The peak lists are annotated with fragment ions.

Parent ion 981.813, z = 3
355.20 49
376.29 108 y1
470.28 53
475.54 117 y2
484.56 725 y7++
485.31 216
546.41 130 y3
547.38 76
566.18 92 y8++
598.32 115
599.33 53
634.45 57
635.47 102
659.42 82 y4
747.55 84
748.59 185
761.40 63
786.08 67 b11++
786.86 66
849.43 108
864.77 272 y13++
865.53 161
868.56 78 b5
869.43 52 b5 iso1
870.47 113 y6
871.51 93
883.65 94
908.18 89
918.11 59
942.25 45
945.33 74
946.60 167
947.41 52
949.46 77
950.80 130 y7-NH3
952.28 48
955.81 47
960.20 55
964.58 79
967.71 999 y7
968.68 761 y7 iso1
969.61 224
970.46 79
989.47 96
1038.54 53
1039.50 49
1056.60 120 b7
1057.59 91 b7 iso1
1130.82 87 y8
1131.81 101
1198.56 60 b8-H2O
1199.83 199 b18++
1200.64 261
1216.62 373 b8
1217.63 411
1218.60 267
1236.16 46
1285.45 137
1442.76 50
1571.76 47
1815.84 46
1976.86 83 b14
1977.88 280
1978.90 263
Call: [TMT6plex]-IC[Carbamidomethyl]YSDTSC[Carbamidomethyl]PQEDQYPPNIAVK[TMT6plex] 99%
Modified residues: a TMT 6/10/11-plex tag on the N-terminus, carbamidomethylation on C2, carbamidomethylation on C8 and a TMT 6/10/11-plex tag on K21
Elemental formula: C122[13C]8H201N29[15N]2O42S2
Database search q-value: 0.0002
From protein: E3 SUMO-protein ligase PIAS4 (PIAS4, Q8N2W9)
Organism: Homo sapiens
Residues whose order the peaks leave open: I1-D5, T6-S7, P9-E11, D12-Q13, P16-N17

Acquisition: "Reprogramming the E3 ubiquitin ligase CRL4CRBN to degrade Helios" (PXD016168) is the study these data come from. The sample was obtained from Homo sapiens. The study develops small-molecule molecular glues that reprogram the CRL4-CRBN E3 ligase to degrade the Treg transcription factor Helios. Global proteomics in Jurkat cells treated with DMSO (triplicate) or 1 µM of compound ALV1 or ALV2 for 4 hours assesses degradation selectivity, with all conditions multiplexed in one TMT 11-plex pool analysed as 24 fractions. The sample: run type: fraction series; strain: Jurkat; material: cells; health: T-cell acute lymphoblastic leukemia cell line; time: 4 hours; tmt channels: vehicle (DMSO) x3, ALV1 1 µM, ALV2 1 µM; fraction: 16. The digesting enzyme was trypsin. For these measurements the instrument was Orbitrap Fusion Lumos and fragmentation was done by CID. Expect fragment mass errors of up to 0.5 m/z.